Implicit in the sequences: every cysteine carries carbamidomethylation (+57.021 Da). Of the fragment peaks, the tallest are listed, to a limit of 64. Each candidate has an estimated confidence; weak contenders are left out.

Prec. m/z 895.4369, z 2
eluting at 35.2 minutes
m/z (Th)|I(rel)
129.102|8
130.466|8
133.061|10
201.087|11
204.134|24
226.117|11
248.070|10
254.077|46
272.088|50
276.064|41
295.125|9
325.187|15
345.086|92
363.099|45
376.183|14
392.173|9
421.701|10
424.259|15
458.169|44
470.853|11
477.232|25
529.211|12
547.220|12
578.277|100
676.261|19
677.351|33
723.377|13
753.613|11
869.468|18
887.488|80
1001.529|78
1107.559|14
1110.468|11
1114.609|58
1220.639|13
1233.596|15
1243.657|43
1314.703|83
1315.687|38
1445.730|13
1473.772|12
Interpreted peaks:
y2	204.134
y4	376.183
y5	477.232
y6	578.277
y7	677.351
y9	887.488
y10	1001.529
y11	1114.609
y12	1243.657
y13	1314.703
b2	276.064
b3	363.099
b5	547.220
b6	676.261
y1-18	129.102
y9-18	869.468
b3-18	345.086
b4-18	458.169
b5-18	529.211
a2	248.070
int. AE	201.087
int. INP	325.187
int. NPLV	424.259
Putative IDs:
1. DCSIAEINPLVTTGDGK (firm)
PTMs: only the fixed ones
Chemical formula: C74H124N20O29S
Calculated mass: 1788.8564 Da
Precursor error: +1.6 ppm
Order not shown by the fragments: D1-C2, P9-L10, G14-D15, G16-K17

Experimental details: Protein cleavage by trypsin. Fragmentation: HCD; instrument: Q Exactive HF.